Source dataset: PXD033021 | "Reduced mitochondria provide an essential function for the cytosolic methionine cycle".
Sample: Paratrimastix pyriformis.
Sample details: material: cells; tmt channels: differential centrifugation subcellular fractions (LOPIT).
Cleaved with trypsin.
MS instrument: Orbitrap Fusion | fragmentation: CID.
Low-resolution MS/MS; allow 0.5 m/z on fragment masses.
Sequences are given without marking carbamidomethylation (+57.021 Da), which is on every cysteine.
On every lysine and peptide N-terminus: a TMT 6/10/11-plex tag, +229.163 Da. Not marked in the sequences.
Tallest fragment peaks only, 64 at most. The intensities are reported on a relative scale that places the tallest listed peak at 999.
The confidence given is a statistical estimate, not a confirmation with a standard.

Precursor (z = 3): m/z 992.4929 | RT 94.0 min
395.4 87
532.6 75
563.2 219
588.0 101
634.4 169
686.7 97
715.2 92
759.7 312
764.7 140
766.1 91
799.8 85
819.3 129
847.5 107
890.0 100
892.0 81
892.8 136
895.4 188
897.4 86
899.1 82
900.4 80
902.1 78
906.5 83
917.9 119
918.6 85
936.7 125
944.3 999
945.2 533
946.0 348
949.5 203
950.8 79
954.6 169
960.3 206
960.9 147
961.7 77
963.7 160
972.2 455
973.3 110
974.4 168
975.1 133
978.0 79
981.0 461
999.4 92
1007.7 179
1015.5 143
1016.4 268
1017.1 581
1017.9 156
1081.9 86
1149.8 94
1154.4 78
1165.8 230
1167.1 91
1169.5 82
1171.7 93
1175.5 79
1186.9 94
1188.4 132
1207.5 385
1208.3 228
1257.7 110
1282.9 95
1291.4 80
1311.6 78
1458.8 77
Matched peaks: -
Possible identities: unknown
Precursor neutral mass: 2974.457 Da